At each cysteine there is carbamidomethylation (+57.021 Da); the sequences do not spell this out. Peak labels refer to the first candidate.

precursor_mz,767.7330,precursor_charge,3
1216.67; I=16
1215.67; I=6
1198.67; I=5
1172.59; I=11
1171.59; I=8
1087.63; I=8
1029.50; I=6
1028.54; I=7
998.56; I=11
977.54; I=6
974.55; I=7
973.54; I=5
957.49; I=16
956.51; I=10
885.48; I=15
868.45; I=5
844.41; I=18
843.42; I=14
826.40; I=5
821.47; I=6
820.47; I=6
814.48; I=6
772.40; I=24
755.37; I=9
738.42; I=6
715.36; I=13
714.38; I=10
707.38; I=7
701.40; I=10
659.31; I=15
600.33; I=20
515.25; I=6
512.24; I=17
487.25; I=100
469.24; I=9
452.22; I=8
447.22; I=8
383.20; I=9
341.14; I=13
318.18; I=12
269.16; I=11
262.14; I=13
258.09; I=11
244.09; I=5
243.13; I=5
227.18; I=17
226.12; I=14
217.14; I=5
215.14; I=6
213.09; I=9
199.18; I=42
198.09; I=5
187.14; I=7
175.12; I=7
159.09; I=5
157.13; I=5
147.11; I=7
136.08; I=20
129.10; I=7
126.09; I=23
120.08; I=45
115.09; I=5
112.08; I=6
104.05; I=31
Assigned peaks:
ion	m/z
y1	147.11
y2	262.14
y4	487.25
y5	600.33
y6	714.38
y7	843.42
y8	956.51
y11	1171.59
b2	227.18
b8	998.56
y1-H2O	129.10
y4-H2O	469.24
y7-NH3	826.40
a2	199.18
internal LE-CO	215.14
internal PQ	226.12
internal LE	243.13
internal EN	244.09
internal PQD	341.14
imm M	104.05
imm F	120.08
imm K(ac)-NH3	126.09
y11 iso1	1172.59
Best hit: LIPK[+42.0106]N[+0.9840]EFLMGSALENLPQDK picked at isotope +1 [0.80]; else LIPK[+42.0106]NEFLMGSALEN[+0.9840]LPQDK picked at isotope +1 [0.10]
From protein: Probable adenylyltransferase/sulfurtransferase MoeZ (SCO5178, Q9FCL0) | Organism: Streptomyces coelicolor

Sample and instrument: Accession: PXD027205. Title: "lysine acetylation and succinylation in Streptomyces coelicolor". This sample is of Streptomyces coelicolor origin. Conditions of this sample: strain: M145; material: mycelium cells; medium: TSB with 50 mM glucose; time: log phase, 2 days. Enzyme used for proteolysis: trypsin. MS/MS on Q Exactive HF-X, fragmentation by HCD.